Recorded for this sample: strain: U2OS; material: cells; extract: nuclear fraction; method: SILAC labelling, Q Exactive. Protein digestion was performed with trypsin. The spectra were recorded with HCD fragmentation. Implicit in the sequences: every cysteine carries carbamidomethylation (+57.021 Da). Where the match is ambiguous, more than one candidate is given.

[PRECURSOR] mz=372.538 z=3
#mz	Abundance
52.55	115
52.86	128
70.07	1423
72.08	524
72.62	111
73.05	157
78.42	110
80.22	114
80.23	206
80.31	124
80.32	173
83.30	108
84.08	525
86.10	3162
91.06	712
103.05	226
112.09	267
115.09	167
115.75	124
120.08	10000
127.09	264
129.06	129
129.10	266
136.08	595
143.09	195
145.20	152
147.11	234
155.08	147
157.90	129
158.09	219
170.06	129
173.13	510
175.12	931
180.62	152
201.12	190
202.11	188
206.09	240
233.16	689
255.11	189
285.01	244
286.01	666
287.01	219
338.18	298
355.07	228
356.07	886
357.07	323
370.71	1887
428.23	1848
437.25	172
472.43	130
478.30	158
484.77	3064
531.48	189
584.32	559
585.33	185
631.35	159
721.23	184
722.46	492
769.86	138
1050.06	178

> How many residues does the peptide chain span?
Peptide length = 8 residues.

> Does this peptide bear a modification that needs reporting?
Nope.

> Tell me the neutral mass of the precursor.
1114.592 Da, from (m/z − 1.00728) × 3.

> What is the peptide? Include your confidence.
FLDRFVYR [0.99]

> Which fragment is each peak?
72.08 -> imm. V, 86.10 -> imm. L/I, 112.09 -> imm. R-NH3, 120.08 -> imm. F, 136.08 -> imm. Y, 158.09 -> y(1)-NH3, 175.12 -> y(1), 233.16 -> a(2), 338.18 -> y(2), 370.71 -> y(5)(2+), 428.23 -> y(6)(2+), 437.25 -> y(3), 484.77 -> y(7)(2+), 584.32 -> y(4)

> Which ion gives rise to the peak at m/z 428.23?
The signal at m/z 428.23 corresponds to y(6)(2+), namely the last 6 residues (DRFVYR), charge 2+.

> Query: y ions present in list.
y1, y2, y3, y4, y5, y6 and y7.